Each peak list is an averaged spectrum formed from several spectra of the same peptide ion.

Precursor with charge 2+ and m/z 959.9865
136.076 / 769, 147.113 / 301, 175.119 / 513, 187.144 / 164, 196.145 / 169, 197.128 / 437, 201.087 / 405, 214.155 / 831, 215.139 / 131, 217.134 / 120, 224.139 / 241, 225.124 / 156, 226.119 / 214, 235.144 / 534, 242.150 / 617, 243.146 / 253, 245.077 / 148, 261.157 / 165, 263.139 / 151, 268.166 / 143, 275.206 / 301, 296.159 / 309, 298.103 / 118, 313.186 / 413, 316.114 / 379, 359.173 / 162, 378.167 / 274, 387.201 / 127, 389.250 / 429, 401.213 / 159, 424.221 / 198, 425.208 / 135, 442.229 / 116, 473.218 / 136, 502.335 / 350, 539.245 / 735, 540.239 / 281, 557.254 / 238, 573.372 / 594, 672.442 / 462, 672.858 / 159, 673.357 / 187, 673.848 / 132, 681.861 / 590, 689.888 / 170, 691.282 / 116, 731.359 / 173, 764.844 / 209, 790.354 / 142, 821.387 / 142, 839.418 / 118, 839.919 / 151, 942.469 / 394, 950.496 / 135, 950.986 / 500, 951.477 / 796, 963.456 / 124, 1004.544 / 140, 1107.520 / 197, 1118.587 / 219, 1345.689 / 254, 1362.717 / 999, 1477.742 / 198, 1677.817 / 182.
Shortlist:
- QLAEDPFNNW[Dioxidation]VALNKK 0.99
Modifications: dioxidation on W10; Chemical formula: C86H131N23O27; Protein match: Small ribosomal subunit protein bS1 (rpsA, P0AG67); Protein positions: 435-450; Taxon: Escherichia coli; Order not shown by the fragments: Q1-L2, P6-F7, N9-W10
Ions assigned:
y(1)	147.113
y(2)	275.206
y(3)	389.250
y(4)	502.335
y(5)	573.372
y(6)	672.442
y(8)	1004.544
y(9)	1118.587
y(11)	1362.717
y(11)^2	681.861
y(12)	1477.742
y(14)	1677.817
y(14)^2	839.418
b(2)	242.150
b(3)	313.186
b(4)	442.229
b(5)	557.254
y(11)-NH3	1345.689
b(2)-H2O	224.139
b(2)-NH3	225.124
b(3)-NH3	296.159
b(4)-H2O	424.221
b(5)-H2O	539.245
a(2)	214.155
prec-H2O^2	950.986
prec-NH3^2	951.477
int. AE	201.087
int. NK	243.146
int. ED	245.077
int. AED-H2O	298.103
int. AED	316.114
int. PFN	359.173
int. PFNN	473.218
int. PFNNW[Dioxidation]	691.282
int. PFNNW[Dioxidation]V	790.354
y(14)^2 iso1	839.919

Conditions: Species sampled: Escherichia coli. Fragmentation = HCD.